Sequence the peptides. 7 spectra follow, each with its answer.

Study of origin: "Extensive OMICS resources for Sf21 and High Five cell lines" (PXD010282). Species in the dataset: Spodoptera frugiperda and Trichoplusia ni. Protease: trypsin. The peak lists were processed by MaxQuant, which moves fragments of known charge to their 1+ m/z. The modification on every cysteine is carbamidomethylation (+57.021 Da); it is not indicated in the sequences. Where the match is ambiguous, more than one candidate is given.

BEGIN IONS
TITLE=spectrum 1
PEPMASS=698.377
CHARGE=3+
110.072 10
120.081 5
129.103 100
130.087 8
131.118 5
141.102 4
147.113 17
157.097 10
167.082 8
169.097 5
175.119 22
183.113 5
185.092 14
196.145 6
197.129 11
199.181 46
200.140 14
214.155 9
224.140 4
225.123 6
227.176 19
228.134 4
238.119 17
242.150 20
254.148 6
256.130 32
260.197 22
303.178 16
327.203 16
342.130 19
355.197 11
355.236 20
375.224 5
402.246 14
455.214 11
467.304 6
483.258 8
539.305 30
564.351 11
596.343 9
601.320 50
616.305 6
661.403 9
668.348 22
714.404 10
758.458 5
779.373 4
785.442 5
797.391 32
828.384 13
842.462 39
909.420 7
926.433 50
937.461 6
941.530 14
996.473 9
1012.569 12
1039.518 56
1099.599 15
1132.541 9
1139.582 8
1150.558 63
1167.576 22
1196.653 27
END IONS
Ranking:
1. KAPVAPPPPPAAPAPDEGSAPR as its M+3 isotope (prob. 90%)
Monoisotopic mass: 2089.0956 Da
Precursor neutral mass: 2092.109 Da (M+3 peak)
Peak labels:
539.305: b12-NH3^2
175.119: y1
200.140: b2
828.384: y8
564.351: b6
661.403: b7
596.343: b13^2
996.473: y10
616.305: y6
758.458: b8
183.113: b2-NH3

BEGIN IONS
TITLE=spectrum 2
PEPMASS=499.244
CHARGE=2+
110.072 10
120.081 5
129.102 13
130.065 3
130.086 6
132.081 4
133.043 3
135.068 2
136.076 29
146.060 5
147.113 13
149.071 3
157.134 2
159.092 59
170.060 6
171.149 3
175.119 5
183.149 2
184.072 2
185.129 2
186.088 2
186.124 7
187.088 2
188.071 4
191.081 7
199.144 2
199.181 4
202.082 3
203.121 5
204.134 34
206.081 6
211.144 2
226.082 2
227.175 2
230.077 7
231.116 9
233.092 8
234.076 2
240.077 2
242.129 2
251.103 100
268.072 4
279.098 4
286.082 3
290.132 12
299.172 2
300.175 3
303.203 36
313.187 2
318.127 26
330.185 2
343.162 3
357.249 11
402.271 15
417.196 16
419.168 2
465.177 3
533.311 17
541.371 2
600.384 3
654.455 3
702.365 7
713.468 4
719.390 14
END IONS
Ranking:
1. DYWMVVGK (prob. 99%)
Monoisotopic mass: 996.4739 Da
Precursor neutral mass: 996.473 Da
Peak labels:
251.103: a2
159.092: Imm-W
303.203: y3
204.134: y2
136.076: Imm-Y
318.127: int(WM)
533.311: y5
417.196: int(WMV)
402.271: y4
719.390: y6
147.113: y1
129.102: y1-H2O
290.132: int(WM-CO)
231.116: int(MV)
186.124: y2-H2O
702.365: y6-NH3
130.086: y1-NH3
203.121: int(MV-CO)
279.098: b2
465.177: b3
171.149: int(VV-CO)
199.144: int(VV)
330.185: int(MVV)

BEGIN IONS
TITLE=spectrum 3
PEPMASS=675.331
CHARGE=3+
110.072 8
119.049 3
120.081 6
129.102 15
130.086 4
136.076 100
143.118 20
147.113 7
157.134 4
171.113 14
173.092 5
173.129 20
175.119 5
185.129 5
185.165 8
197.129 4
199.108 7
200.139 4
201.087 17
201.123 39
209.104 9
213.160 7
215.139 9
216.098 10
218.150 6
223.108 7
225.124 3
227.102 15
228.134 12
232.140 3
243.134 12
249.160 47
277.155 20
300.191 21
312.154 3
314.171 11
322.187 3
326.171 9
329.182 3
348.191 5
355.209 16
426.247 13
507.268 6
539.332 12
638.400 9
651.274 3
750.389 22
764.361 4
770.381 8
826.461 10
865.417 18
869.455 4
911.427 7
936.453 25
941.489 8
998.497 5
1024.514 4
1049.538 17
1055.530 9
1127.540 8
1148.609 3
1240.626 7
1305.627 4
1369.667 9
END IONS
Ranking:
1. YLAELESYNN[Deamidated]GMVLAHAK (prob. 98%)
Monoisotopic mass: 2022.9721 Da
Precursor neutral mass: 2022.971 Da
Peak labels:
136.076: Imm-Y
249.160: a2
201.123: y2-NH3
277.155: b2
865.417: y16-H2O^2
201.087: int(AE)
355.209: y3
129.102: y1-H2O
426.247: y4
243.134: int(EL)
539.332: y5
314.171: int(LAE)
826.461: y8
1055.530: y10
215.139: int(EL-CO)
209.104: int(AH)
638.400: y6
941.489: y9
185.165: int(VL-CO)
110.072: Imm-H
147.113: y1
213.160: int(VL)
218.150: y2
185.129: int(LA)
173.092: int(AE-CO)
348.191: b3
1305.627: y12
130.086: y1-NH3
200.139: y2-H2O
157.134: int(LA-CO)
322.187: int(LAH)
225.124: int(EL-H2O)

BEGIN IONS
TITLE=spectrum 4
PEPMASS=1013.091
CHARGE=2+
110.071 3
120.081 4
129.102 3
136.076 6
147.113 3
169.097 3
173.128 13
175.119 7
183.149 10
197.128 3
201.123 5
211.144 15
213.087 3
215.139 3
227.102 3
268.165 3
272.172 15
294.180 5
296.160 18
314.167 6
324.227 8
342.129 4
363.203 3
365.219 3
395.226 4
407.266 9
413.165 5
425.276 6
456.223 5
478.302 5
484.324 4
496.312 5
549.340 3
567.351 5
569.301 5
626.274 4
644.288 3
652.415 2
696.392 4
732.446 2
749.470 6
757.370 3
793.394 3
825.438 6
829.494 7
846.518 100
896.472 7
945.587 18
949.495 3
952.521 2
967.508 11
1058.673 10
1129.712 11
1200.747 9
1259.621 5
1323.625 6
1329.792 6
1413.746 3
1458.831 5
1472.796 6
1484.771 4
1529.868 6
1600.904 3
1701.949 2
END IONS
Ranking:
1. PLLTAAEEAALVPPPAPLVR (prob. 99%)
Monoisotopic mass: 2024.1670 Da
Precursor neutral mass: 2024.167 Da
Peak labels:
846.518: y8
945.587: y9
211.144: b2
1129.712: y11
967.508: b10
1058.673: y10
183.149: a2
407.266: b4-H2O
1200.747: y12
324.227: b3
829.494: y8-NH3
896.472: b9
175.119: y1
1329.792: y13
749.470: y7
825.438: b8
425.276: b4
1529.868: y15
294.180: int(VPP)
1458.831: y14
496.312: b5
478.302: b5-H2O
567.351: b6
696.392: b7
484.324: y4
1600.904: y16
363.203: int(PPPA)
949.495: b10-H2O
197.128: int(VP)
215.139: int(LT)
549.340: b6-H2O
169.097: int(PA)
1701.949: y17
652.415: y6
732.446: y7-NH3

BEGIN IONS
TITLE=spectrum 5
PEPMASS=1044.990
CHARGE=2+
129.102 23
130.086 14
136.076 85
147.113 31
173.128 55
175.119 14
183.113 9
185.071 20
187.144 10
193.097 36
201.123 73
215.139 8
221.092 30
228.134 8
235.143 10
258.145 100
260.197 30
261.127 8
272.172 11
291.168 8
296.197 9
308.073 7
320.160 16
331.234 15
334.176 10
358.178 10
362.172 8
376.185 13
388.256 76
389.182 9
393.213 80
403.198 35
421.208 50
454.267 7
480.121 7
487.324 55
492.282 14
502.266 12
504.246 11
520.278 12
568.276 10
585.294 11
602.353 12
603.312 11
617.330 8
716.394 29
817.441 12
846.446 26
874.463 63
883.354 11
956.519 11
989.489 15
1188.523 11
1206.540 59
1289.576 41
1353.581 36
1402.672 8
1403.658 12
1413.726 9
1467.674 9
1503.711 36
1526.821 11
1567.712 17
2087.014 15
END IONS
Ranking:
1. SLGYVTLM[Oxidation]CGDGTNDVGALK as its M+2 isotope (prob. 90%)
Monoisotopic mass: 2085.9711 Da
Precursor neutral mass: 2087.965 Da (M+2 peak)
Peak labels:
258.145: b3
136.076: Imm-Y
393.213: a4
388.256: y4
201.123: b2
874.463: y9
1206.540: y12
487.324: y5
173.128: a2
421.208: b4
1289.576: y13-CH4SO
1353.581: y13
1503.711: y15-CH4SO
193.097: int(GY-CO)
403.198: b4-H2O
147.113: y1
221.092: int(GY)
260.197: y2
716.394: y7
129.102: y1-H2O
1567.712: y15
320.160: int(GYV)
331.234: y3
989.489: y10
492.282: a5
130.086: y1-NH3
817.441: y8
520.278: b5
602.353: y6
502.266: b5-H2O
603.312: b6-H2O
1188.523: y12-H2O
334.176: int(LGY)
187.144: int(TL-CO)
183.113: b2-H2O
228.134: int(VGA)
1402.672: y14-CH4SO
215.139: int(TL)
362.172: int(TLM[Oxidation])
261.127: int(LM[Oxidation])
308.073: int(M[Oxidation]C)
480.121: int(M[Oxidation]CGD)

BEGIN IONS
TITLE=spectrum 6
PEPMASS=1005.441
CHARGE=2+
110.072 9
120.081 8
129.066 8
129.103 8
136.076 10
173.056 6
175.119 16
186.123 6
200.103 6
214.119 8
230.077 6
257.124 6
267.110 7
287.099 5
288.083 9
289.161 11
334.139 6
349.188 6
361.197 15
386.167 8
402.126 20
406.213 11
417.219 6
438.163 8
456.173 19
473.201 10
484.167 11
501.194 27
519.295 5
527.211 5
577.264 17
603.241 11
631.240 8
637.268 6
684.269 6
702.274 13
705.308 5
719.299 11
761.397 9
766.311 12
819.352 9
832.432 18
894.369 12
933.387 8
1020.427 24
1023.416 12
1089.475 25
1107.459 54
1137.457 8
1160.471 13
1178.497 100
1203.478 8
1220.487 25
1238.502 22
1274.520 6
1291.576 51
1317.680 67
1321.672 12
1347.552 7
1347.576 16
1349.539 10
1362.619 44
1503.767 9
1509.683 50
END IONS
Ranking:
1. N[Deamidated]GDNVFAIASSNNQCQGGR (prob. 85%)
2. NGDN[Deamidated]VFAIASSNNQCQGGR (prob. 5%)
These differ only in where the modification sits.
Monoisotopic mass: 2008.8657 Da
Precursor neutral mass: 2008.867 Da
Peak labels for the leading candidate:
1178.497: y11
1107.459: y10
1291.576: y12
1509.683: y14
1362.619: y13
501.194: b5
1020.427: y9
402.126: b4
175.119: y1
702.274: b7-NH3
484.167: b5-NH3
289.161: y3
719.299: b7
473.201: a5
288.083: b3
819.352: y7
933.387: y8
214.119: int(NV)
386.167: int(GDNV)
120.081: Imm-F
631.240: b6-NH3
417.219: y4
186.123: int(NV-CO)
230.077: int(DN)
173.056: b2
287.099: int(GDN)
705.308: y6

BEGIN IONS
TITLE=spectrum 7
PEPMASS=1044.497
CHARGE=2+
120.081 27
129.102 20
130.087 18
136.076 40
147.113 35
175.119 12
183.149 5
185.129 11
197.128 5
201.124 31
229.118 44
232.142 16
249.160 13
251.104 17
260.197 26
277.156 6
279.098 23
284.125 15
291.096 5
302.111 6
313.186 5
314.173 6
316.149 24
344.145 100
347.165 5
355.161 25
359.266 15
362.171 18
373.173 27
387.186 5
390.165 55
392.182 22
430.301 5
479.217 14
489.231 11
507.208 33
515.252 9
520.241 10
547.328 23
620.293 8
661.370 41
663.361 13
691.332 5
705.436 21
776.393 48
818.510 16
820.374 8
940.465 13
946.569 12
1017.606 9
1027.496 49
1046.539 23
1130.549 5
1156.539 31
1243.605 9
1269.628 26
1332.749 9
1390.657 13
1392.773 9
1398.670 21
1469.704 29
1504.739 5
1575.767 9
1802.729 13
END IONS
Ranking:
1. DLDYLAELESYN[Deamidated]NGMVLK (prob. 90%)
2. DLDYLAELESYNN[Deamidated]GMVLK (prob. 5%)
These differ only in where the modification sits.
Monoisotopic mass: 2086.9769 Da
Precursor neutral mass: 2086.979 Da
Peak labels for the leading candidate:
344.145: b3
776.393: y7
229.118: b2
661.370: y6
136.076: Imm-Y
147.113: y1
507.208: b4
201.124: a2
260.197: y2
316.149: a3
547.328: y5
279.098: int(DY)
392.182: int(LDY)
129.102: y1-H2O
130.087: y1-NH3
251.104: int(SY)
359.266: y3
479.217: a4
249.160: int(YL-CO)
185.129: int(LA)
820.374: b7
620.293: b5
277.156: int(YL)
314.173: int(LAE)
691.332: b6